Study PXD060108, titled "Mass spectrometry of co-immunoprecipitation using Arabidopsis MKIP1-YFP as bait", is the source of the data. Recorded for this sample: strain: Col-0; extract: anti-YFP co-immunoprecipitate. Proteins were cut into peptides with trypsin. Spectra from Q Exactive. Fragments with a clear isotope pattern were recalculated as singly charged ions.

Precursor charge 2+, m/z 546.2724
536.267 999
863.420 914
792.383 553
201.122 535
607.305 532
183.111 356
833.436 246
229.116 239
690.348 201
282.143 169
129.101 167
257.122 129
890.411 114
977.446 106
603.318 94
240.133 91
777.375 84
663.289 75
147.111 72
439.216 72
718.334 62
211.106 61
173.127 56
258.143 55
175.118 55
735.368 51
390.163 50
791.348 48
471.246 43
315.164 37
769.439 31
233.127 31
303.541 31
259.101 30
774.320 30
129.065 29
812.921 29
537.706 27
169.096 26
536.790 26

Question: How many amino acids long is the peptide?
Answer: 10 residues in total.

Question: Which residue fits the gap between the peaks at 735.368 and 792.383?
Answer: The gap equals 57.015 and corresponds to glycine (G), which has a residue mass of 57.021.

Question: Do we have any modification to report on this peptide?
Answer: No modification to report.

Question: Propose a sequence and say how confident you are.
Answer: {"EVAGQAPYEK": "99%"}

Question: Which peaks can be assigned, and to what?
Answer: 147.111 (y(1)), 439.216 (y(3)), 536.267 (y(4)), 607.305 (y(5)), 735.368 (y(6)), 792.383 (y(7)), 863.420 (y(8)), 229.116 (b(2)), 129.101 (y(1)-H2O), 258.143 (y(2)-H2O), 718.334 (y(6)-NH3), 211.106 (b(2)-H2O), 282.143 (b(3)-H2O), 201.122 (a(2)), 129.065 (int AG), 169.096 (int AP), 257.122 (int AGQ), 390.163 (int PYE)

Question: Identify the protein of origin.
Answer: Large ribosomal subunit protein eL36y (RPL36B, Q9M352), residues 49 to 58; it is shared, with other genes numbering 2.

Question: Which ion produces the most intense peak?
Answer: Peak at m/z 536.267, assigned y(4): the last 4 residues (PYEK), charge 1+.

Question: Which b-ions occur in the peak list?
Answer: b2.

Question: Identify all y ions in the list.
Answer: y1, y3, y4, y5, y6, y7 and y8.